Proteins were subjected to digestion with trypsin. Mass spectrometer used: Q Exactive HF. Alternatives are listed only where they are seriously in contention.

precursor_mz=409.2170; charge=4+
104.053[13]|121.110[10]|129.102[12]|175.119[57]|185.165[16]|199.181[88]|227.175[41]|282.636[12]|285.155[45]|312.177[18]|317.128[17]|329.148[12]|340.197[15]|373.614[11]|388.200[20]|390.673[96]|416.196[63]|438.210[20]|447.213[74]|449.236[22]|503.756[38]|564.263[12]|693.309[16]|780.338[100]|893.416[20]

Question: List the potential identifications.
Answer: VGGAMVLLLSEDHHR (confidence 99%)

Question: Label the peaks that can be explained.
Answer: 780.338 y6, 390.673 y6++, 199.181 LL-CO internal, 447.213 y7++, 416.196 b5, 175.119 y1, 285.155 b4, 227.175 LL internal, 503.756 y8++, 449.236 y3, 893.416 y7, 438.210 y7-H2O++, 388.200 a5, 312.177 y2, 317.128 GGAM internal, 693.309 y5, 104.053 imm. M, 129.102 a2, 564.263 y4, 282.636 y4++

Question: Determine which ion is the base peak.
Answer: m/z 780.338 is identified as y6, representing the last 6 residues (SEDHHR), charge 1+.

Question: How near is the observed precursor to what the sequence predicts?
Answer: The theoretical m/z is 409.2174, which gives an error of -1.0 ppm.

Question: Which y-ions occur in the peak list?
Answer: y1, y2, y3, y4, y5, y6, y7 and y8.

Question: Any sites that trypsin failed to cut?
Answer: Missed cleavages: none.